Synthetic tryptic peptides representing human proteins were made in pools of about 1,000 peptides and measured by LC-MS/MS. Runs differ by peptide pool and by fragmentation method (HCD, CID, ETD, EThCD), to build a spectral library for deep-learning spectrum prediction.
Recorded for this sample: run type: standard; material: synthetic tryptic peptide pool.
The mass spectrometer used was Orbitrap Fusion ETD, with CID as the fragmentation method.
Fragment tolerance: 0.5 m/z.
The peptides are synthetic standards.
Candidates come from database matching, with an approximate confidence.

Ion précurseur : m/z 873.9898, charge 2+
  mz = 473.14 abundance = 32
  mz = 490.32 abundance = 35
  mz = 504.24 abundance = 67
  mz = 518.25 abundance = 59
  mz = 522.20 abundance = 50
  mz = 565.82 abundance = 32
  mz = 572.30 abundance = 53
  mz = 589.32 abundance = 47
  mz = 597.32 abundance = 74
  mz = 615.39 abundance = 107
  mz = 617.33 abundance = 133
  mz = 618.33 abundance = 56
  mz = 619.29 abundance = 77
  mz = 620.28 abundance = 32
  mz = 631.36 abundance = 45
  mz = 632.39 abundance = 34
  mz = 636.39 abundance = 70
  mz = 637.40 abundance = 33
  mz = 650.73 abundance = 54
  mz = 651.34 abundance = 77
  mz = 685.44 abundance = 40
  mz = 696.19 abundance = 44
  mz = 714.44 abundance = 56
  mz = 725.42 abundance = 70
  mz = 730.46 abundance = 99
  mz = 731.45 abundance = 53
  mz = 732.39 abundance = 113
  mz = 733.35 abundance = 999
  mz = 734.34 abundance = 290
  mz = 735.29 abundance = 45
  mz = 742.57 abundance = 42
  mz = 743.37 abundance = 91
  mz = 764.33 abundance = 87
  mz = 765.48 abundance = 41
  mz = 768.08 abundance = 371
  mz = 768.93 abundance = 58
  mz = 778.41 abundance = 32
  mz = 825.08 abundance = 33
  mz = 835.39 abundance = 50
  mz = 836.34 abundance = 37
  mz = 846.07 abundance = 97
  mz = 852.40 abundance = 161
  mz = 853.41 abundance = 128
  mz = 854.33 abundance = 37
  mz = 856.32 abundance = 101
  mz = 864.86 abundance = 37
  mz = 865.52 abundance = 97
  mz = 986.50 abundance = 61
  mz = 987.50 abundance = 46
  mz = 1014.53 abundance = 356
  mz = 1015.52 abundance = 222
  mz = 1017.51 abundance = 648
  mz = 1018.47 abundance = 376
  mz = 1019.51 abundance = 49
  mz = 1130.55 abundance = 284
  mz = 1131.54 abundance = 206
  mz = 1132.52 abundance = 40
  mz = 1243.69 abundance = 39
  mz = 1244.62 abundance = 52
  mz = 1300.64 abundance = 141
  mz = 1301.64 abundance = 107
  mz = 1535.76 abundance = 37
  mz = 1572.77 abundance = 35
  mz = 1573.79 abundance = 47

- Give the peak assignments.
  733.35  y6
1017.51  y8
1018.47  y8 13C
768.08  y13^2
1014.53  b9
734.34  y6 13C
1130.55  y9
1015.52  b9 13C
1131.54  y9 13C
852.40  y7-H2O
1300.64  y11
617.33  b6
732.39  y12^2
1301.64  y11 13C
730.46  b7
619.29  y5-NH3
636.39  y5
986.50  a9
731.45  b7 13C
522.20  y4
589.32  a6
1243.69  y10
1572.77  b14
637.40  y5 13C
620.28  y5-NH3 13C
565.82  y9^2

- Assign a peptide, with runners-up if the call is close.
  {"VIAYGLLFHPNAYLR": 0.99}

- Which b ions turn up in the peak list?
  b6, b7, b9 and b14.

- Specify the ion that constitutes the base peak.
  The peak at m/z 733.35 belongs to y6, i.e. the last 6 residues (PNAYLR), charge 1+.